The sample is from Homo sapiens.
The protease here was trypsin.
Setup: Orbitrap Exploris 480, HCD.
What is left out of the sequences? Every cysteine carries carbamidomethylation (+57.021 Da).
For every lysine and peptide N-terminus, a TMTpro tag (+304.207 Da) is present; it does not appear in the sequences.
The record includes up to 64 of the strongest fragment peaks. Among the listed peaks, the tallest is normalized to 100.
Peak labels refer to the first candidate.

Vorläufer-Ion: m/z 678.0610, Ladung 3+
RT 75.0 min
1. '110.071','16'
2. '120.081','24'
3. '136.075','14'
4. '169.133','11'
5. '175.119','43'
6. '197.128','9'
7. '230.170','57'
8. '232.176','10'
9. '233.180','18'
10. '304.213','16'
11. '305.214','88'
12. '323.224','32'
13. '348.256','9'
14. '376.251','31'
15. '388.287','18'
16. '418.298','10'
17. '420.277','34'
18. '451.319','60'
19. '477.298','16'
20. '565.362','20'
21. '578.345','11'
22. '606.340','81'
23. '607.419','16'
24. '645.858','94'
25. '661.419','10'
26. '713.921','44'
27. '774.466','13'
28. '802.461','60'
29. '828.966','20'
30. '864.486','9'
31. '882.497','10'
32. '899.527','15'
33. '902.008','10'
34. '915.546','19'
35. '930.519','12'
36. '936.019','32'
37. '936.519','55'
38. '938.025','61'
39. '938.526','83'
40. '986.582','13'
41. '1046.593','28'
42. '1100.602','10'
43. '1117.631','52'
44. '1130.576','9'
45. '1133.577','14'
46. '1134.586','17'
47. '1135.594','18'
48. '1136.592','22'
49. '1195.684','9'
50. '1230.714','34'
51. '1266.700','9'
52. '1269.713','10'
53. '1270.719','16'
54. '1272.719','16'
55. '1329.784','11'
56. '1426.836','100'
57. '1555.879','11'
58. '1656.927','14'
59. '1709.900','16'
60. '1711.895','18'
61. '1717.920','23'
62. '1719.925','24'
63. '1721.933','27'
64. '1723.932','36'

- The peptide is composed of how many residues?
  12 residues long.

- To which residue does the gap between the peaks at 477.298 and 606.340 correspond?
  A difference of 129.042 is observed; it matches glutamate (E), residue mass 129.043.

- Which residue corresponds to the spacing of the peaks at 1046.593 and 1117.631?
  The gap equals 71.038 and corresponds to alanine (A), which has a residue mass of 71.037.

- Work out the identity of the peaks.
  - y_1, 175.12
- y_2, 607.42
- y_2^2, 304.21
- y_4, 899.53
- y_5, 1046.59
- y_6, 1117.63
- y_7, 1230.71
- y_8, 1329.78
- y_9, 1426.84
- y_9^2, 713.92
- y_10, 1555.88
- y_11, 1656.93
- y_11^2, 828.97
- b_1, 376.25
- b_2, 477.30
- b_3, 606.34
- b_5, 802.46
- b_6, 915.55
- b_7, 986.58
- y_4-NH3, 882.50
- y_6-NH3, 1100.60
- a_1, 348.26
- a_3, 578.35
- a_5, 774.47
- PV-CO internal, 169.13
- PV internal, 197.13
- imm F, 120.08
- imm Y, 136.08
- intact tag, 305.21

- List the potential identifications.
  ATEPVIAFYEKR [99%]

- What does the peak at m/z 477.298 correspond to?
  The signal at m/z 477.298 corresponds to b_2, namely the first 2 residues (AT), charge 1+.

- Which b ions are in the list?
  b1, b2, b3, b5, b6 and b7.

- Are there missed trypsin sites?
  1, on the C-terminal side of K11.

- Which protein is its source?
  Adenylate kinase isoenzyme 1 (AK1, P00568), residues 156 to 167.